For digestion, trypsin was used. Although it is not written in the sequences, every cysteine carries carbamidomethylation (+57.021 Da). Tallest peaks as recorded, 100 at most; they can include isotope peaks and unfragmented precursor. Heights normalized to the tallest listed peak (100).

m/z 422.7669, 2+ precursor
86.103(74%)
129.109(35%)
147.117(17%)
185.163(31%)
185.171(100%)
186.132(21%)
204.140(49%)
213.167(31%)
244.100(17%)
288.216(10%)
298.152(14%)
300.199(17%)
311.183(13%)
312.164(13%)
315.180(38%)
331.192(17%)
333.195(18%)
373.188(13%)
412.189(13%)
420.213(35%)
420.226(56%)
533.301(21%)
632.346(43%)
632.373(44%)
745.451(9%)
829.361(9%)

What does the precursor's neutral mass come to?
843.519 Da, which is the difference m/z − 1.00728 multiplied by 2.

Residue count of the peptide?
Peptide length = 8 residues.

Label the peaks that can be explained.
ion	m/z
y1	147.117
a2	185.163
y2	204.140
b2	213.167
int(VIS)	300.199
y3-H2O	315.180
y3	333.195
y4	420.213
y5	533.301
y6	632.373
y7	745.451

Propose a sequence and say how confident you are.
VLVISEGK
Confidence in the match: 0.99

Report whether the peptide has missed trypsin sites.
No missed cleavages.

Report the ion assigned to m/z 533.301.
It is y5 at m/z 533.301: the last 5 residues (ISEGK), charge 1+.

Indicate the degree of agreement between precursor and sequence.
Error +15.0 ppm vs. calculated m/z 422.7606.

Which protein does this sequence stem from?
ABC transporter ATP-binding protein (EC547_03945, A0AB37UZT6, Helicobacter pylori), residues 482 to 489 (shared; other genes: 27).